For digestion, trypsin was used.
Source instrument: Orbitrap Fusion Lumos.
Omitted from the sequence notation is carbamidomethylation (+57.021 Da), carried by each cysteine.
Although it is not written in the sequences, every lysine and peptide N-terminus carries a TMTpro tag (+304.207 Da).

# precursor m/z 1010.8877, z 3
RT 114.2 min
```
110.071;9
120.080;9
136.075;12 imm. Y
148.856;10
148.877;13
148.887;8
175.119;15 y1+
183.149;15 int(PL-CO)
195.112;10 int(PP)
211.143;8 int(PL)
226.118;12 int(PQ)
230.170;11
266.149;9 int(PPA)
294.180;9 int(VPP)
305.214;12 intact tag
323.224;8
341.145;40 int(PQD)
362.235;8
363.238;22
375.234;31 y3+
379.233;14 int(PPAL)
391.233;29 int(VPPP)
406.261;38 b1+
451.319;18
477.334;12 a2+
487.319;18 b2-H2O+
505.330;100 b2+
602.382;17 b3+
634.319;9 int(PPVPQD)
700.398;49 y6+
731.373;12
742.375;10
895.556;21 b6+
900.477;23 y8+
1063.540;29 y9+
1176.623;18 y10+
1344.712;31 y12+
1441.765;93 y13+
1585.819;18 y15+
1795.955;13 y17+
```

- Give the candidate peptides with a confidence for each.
  TVPPPVPQDPLGSPPALYAEPLDSLR
Estimated confidence: 99%